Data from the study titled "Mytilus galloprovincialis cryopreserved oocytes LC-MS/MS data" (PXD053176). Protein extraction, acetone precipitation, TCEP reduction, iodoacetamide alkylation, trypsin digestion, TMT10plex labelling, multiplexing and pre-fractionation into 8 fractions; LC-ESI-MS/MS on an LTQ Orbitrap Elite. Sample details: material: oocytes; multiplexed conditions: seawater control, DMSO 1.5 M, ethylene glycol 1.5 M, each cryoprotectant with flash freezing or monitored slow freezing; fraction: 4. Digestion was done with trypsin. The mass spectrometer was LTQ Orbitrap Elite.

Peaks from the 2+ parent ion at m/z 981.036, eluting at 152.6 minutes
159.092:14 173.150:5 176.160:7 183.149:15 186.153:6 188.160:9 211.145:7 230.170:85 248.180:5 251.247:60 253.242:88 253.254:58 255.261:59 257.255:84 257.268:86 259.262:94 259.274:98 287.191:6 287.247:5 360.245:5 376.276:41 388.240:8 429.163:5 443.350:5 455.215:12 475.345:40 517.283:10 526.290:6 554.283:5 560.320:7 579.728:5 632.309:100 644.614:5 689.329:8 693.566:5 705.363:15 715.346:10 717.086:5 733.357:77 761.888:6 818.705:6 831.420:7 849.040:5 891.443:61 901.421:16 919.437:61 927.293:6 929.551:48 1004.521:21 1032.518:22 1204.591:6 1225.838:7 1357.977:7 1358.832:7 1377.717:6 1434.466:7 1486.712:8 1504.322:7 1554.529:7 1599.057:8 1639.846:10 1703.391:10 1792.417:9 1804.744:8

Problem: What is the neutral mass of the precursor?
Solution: 1960.057 Da, found by subtracting 1.00728 from the m/z and multiplying the difference by 2.

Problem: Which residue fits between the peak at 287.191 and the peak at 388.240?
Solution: Gap: 101.049 | Match: threonine (T) | Residue mass: 101.048

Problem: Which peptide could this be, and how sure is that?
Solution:
  (tmt)-GTEDTWLPLEDVK(tmt): high

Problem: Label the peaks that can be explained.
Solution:
376.28: y1
475.35: y2
929.55: y6
287.19: b1
388.24: b2
517.28: b3
632.31: b4
733.36: b5
919.44: b6
1032.52: b7
715.35: b5-H2O
901.42: b6-H2O
360.25: a2
705.36: a5
891.44: a6
1004.52: a7
455.22: internal PLED
554.28: internal PLEDV
159.09: imm(W)
230.17: cleaved tag

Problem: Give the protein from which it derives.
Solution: Extended synaptotagmin-2 (MGAL_10B067209, A0A8B6FLN2), residues 282 to 294; the same sequence is also encoded elsewhere (other genes: 1).